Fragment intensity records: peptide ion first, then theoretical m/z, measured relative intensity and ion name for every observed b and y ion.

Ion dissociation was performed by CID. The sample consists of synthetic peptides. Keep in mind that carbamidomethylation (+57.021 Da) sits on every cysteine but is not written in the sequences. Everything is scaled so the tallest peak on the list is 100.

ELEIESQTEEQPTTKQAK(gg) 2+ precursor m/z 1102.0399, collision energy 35
332.193[4] (y2)
372.177[4] (b3)
460.251[3] (y3)
485.261[2] (b4)
588.346[13] (y4)
614.303[3] (b5)
689.394[11] (y5)
701.335[2] (b6)
790.442[3] (y6)
795.392[7] (y13(2+))
829.394[3] (b7)
859.913[6] (y14(2+))
887.495[100] (y7)
916.455[7] (y15(2+))
930.441[4] (b8)
971.966[7] (b17(2+))
980.977[5] (y16(2+))
1015.553[5] (y8)
1037.519[2] (y17(2+))
1059.484[5] (b9)
1144.596[14] (y9)
1188.527[9] (b10)
1273.638[11] (y10)
1316.585[16] (b11)
1374.686[19] (y11)
1502.745[4] (y12)
1514.686[1] (b13)
1589.777[16] (y13)
1615.733[2] (b14)
1718.819[7] (y14)
1743.828[2] (b15)
1871.887[6] (b16)
1942.924[12] (b17)

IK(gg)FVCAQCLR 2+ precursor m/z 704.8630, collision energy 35
288.203[3] (y2)
356.229[20] (b2)
448.234[13] (y3)
503.298[21] (b3)
576.292[13] (y4)
602.366[20] (b4)
617.807[1] (b9(2+))
647.329[30] (y5)
648.321[31] (y9(2+))
762.397[9] (b5)
807.360[50] (y6)
833.434[7] (b6)
906.428[33] (y7)
961.492[8] (b7)
1053.497[100] (y8)
1121.523[3] (b8)
1234.607[5] (b9)

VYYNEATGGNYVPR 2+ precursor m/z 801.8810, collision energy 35
263.139[4] (b2)
272.172[72] (y2)
371.240[31] (y3)
381.698[2] (y7(2+))
426.202[5] (b3)
534.303[13] (y4)
540.245[4] (b4)
589.283[1] (y11(2+))
648.346[11] (y5)
669.288[19] (b5)
670.815[31] (y12(2+))
705.368[31] (y6)
740.325[17] (b6)
752.347[5] (y13(2+))
762.389[70] (y7)
841.373[8] (b7)
863.437[66] (y8)
898.394[9] (b8)
934.474[58] (y9)
955.416[4] (b9)
1063.517[15] (y10)
1069.458[12] (b10)
1177.560[20] (y11)
1232.522[36] (b11)
1331.590[100] (b12)
1340.623[11] (y12)
1428.643[4] (b13)

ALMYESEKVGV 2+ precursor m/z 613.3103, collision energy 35
175.108[8] (y2)
185.128[5] (b2)
274.176[12] (y3)
316.169[22] (b3)
402.271[25] (y4)
455.729[4] (y8(2+))
476.726[15] (b8(2+))
479.232[14] (b4)
521.250[80] (y9(2+))
526.260[8] (b9(2+))
531.314[23] (y5)
554.771[41] (b10(2+))
577.792[5] (y10(2+))
618.346[15] (y6)
695.307[11] (b6)
747.388[61] (y7)
824.349[20] (b7)
910.452[71] (y8)
952.444[39] (b8)
1041.492[28] (y9)
1051.513[100] (b9)
1108.534[22] (b10)

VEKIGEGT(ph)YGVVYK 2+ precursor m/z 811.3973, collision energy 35
310.176[17] (y2)
357.213[10] (b3)
409.245[19] (y3)
470.297[49] (b4)
508.313[2] (y4)
527.319[9] (b5)
548.242[1] (y9(2+))
557.744[2] (b10(2+))
565.334[9] (y5)
607.279[4] (b11(2+))
633.294[2] (y11(2+))
656.361[29] (b6)
697.342[100] (y12(2+))
713.383[15] (b7)
728.398[2] (y6)
738.345[1] (b13(2+))
761.863[60] (y13(2+))
909.412[8] (y7)
966.433[64] (y8)
1057.460[3] (b9)
1095.476[5] (y9)
1114.482[2] (b10)
1152.497[92] (y10)
1213.550[11] (b11)
1265.581[47] (y11)
1312.618[23] (b12)
1393.676[3] (y12)
1475.682[7] (b13)

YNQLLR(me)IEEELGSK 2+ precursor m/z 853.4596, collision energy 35
278.114[5] (b2)
291.166[31] (y3)
404.250[50] (y4)
406.172[5] (b3)
452.735[4] (y8(2+))
458.274[3] (b7(2+))
519.256[7] (b4)
533.293[35] (y5)
587.317[10] (b9(2+))
594.335[5] (y10(2+))
632.340[5] (b5)
650.877[4] (y11(2+))
651.838[22] (b10(2+))
662.336[38] (y6)
708.380[4] (b11(2+))
714.906[25] (y12(2+))
736.891[7] (b12(2+))
771.928[17] (y13(2+))
780.407[16] (b13(2+))
791.378[16] (y7)
802.457[27] (b6)
904.462[16] (y8)
915.541[17] (b7)
1044.584[57] (b8)
1074.579[12] (y9)
1173.626[65] (b9)
1187.663[10] (y10)
1300.747[11] (y11)
1302.669[100] (b10)
1415.753[71] (b11)
1428.806[2] (y12)
1472.774[46] (b12)
1542.849[4] (y13)
1559.806[23] (b13)